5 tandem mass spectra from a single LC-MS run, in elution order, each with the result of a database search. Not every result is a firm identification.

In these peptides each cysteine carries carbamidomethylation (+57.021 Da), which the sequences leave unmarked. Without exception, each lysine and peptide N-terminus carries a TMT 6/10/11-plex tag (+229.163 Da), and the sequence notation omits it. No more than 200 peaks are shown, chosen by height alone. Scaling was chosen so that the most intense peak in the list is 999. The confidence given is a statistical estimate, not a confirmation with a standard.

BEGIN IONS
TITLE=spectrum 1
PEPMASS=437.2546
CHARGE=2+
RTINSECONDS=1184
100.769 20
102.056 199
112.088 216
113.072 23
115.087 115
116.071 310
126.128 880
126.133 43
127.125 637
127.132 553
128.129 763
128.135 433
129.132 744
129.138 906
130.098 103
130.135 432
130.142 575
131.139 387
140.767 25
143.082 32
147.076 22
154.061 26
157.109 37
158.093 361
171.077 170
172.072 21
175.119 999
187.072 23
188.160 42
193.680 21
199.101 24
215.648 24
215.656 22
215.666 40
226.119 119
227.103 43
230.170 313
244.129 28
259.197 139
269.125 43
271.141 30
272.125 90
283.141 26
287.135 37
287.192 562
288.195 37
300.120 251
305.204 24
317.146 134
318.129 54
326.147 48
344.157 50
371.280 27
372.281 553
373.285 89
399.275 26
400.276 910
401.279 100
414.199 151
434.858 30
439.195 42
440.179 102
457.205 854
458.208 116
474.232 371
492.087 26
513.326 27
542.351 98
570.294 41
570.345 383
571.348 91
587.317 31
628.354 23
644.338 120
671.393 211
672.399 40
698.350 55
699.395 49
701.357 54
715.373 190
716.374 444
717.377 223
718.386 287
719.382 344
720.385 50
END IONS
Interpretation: unknown

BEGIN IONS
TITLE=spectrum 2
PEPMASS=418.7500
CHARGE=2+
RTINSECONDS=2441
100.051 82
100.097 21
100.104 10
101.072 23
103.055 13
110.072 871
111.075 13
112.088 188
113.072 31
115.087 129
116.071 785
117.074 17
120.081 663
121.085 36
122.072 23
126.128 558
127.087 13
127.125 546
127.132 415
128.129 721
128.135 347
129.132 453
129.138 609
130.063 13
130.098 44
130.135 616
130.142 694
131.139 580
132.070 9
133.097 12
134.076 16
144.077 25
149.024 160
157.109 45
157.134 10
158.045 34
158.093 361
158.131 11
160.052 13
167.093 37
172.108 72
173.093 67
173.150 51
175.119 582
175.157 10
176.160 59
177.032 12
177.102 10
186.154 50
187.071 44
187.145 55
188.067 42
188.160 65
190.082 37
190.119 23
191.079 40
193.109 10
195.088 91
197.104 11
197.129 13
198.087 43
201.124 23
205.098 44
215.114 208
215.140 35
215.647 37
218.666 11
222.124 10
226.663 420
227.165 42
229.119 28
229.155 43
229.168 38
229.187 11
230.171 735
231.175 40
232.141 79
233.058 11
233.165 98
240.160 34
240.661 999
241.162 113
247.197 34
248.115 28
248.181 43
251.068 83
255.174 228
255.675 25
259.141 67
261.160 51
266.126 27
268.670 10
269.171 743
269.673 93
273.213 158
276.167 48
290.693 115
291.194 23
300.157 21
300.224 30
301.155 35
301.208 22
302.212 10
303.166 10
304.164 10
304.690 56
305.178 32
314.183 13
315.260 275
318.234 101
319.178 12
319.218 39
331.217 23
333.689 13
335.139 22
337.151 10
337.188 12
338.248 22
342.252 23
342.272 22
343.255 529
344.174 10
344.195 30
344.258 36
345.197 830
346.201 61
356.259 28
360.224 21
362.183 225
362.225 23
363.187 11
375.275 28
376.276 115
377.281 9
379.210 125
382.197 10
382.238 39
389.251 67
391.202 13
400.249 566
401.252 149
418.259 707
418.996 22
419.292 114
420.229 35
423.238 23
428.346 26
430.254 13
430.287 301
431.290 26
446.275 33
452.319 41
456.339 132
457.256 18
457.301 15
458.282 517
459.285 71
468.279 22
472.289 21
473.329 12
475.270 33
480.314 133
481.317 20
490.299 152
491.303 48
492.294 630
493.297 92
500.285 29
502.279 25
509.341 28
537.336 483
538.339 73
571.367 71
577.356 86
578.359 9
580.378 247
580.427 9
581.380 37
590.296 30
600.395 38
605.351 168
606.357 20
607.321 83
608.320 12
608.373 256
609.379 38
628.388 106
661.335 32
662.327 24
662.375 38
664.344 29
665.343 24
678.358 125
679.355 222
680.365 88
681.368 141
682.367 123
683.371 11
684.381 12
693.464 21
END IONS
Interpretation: unassigned

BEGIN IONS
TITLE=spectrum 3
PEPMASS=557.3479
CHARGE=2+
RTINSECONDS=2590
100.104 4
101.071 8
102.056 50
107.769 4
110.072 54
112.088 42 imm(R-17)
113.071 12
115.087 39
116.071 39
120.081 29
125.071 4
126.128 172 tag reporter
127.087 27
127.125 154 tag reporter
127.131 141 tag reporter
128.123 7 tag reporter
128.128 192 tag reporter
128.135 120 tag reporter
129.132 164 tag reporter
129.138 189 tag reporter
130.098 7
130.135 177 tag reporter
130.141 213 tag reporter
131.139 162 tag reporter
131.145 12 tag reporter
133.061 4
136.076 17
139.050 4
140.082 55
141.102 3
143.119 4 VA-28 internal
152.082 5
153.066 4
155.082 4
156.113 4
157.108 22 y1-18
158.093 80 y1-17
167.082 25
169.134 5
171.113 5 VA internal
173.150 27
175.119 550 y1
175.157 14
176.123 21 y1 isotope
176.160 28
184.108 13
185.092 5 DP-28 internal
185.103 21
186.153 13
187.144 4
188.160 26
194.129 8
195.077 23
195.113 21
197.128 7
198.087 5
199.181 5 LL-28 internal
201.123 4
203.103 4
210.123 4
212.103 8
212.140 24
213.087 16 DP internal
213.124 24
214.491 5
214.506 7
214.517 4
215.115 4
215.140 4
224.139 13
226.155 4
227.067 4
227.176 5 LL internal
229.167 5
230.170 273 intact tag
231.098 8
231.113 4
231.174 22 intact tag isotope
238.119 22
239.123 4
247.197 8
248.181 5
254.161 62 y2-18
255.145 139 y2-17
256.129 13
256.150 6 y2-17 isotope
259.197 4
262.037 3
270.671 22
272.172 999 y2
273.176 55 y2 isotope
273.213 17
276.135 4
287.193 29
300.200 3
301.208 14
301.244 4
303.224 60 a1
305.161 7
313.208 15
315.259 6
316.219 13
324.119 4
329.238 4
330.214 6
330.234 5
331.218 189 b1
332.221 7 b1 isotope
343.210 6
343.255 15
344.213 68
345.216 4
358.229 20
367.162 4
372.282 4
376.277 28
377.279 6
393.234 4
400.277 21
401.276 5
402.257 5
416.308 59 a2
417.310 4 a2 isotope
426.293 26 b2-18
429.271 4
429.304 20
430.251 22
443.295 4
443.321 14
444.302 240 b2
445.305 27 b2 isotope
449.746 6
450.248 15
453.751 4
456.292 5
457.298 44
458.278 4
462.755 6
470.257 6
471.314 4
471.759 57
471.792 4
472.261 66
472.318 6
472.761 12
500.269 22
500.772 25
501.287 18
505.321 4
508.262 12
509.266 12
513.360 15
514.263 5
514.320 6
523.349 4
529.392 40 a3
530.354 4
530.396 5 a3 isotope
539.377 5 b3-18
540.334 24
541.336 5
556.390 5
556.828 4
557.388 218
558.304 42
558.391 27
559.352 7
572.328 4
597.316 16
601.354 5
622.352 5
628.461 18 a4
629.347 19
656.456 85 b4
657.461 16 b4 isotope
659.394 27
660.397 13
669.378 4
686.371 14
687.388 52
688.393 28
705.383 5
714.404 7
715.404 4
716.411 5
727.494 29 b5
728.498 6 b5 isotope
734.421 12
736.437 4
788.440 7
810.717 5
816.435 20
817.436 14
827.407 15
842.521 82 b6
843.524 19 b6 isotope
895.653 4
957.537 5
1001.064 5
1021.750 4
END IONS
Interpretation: TLLVADPR
Estimated confidence: moderate

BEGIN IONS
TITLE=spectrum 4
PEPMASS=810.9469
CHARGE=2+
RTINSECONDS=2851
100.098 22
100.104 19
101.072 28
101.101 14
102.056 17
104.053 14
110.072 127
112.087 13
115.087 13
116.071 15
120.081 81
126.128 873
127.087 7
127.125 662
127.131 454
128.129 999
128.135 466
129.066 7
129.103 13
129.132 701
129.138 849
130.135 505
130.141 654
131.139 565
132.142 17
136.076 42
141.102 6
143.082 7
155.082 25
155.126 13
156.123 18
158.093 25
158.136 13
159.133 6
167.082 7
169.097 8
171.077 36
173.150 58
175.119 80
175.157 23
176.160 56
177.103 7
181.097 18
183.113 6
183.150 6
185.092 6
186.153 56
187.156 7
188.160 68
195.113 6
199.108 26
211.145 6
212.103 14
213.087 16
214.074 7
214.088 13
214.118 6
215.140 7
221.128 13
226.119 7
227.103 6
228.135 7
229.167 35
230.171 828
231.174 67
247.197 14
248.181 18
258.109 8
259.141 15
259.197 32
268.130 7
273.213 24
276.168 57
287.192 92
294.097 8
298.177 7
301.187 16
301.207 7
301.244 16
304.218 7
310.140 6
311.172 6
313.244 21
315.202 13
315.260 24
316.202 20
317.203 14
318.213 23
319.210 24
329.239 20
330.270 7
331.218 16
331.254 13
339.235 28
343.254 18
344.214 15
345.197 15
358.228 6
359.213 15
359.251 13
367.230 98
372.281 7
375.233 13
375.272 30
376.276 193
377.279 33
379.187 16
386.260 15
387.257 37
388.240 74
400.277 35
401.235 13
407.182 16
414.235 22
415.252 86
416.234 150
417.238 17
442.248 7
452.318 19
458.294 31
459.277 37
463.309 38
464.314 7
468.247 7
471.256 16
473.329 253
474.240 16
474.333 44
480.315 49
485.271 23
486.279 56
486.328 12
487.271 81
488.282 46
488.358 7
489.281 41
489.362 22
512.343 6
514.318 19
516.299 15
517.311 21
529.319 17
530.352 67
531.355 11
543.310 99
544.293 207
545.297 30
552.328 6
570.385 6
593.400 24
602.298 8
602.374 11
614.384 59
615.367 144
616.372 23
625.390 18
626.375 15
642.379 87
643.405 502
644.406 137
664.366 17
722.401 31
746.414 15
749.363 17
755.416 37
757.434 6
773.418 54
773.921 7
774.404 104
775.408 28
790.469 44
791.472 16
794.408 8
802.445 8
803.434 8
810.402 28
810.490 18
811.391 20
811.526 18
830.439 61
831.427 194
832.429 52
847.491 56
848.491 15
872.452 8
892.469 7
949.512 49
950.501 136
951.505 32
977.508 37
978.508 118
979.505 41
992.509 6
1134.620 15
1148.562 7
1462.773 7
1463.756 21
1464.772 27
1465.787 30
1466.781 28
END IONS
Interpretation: none found

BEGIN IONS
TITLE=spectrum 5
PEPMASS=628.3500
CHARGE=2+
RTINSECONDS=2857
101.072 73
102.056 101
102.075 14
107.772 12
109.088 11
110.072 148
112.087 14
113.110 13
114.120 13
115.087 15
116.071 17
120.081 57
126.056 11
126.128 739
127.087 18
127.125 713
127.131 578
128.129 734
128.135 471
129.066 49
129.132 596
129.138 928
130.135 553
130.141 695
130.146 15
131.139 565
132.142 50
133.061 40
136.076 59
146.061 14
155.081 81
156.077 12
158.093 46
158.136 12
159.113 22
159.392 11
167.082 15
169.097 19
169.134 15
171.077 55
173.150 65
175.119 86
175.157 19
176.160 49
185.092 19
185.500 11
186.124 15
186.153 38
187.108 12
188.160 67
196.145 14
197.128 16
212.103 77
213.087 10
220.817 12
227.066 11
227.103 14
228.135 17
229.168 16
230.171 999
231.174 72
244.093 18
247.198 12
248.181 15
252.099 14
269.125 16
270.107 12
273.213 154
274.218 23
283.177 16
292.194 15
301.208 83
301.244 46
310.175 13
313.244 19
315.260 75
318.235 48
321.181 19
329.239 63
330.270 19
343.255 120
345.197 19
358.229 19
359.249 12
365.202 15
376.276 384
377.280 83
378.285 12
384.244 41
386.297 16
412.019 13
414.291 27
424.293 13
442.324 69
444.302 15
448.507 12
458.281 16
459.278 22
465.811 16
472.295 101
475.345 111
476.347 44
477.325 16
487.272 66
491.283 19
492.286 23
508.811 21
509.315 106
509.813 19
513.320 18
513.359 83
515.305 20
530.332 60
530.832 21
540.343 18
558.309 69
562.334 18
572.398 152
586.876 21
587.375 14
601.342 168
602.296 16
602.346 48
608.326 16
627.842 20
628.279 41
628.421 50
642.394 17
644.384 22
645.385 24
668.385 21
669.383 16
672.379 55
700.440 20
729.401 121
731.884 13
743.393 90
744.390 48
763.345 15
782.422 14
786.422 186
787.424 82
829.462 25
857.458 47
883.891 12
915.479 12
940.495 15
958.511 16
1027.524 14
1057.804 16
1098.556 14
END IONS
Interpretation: unassigned

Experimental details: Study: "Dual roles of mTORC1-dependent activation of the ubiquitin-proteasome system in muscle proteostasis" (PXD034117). The sample material stems from Mus musculus. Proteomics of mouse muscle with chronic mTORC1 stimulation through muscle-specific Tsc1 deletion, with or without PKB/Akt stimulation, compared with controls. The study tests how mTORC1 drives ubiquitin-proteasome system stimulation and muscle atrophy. Gastrocnemius or tibialis anterior lysed in SDC, trypsin digested, TMT 10-plex labeled, high-pH fractionated into 12 fractions; nanoLC (EASY-nLC 1000, C18, 90 min gradient) on Q Exactive HF, HCD. The sample: material: skeletal muscle. Enzyme used for proteolysis: trypsin. The mass spectrometer used for acquisition was Q Exactive HF.